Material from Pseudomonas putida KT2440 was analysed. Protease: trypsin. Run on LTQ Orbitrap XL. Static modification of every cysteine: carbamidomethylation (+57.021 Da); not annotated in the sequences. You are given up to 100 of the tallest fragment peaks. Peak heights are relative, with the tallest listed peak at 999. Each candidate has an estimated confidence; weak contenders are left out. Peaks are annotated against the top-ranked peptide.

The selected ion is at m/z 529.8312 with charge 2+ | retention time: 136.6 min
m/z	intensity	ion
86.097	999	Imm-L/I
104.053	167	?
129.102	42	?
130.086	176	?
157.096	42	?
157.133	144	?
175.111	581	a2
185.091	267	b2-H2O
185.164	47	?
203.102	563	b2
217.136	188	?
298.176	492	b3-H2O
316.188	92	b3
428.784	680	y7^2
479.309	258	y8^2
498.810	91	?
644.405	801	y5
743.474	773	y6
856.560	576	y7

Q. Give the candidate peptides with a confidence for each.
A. TTLVDKLLR
Confidence in the match: 0.99

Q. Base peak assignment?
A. At m/z 86.097 the ion is Imm-L/I, which denotes the immonium ion of leucine or isoleucine.

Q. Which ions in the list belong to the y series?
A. y5, y6, y7 and y8.

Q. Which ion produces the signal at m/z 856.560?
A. The ion y7 accounts for m/z 856.560: the last 7 residues (LVDKLLR), charge 1+.

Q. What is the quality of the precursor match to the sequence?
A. Theoretical m/z 529.8320; mass error -1.6 ppm.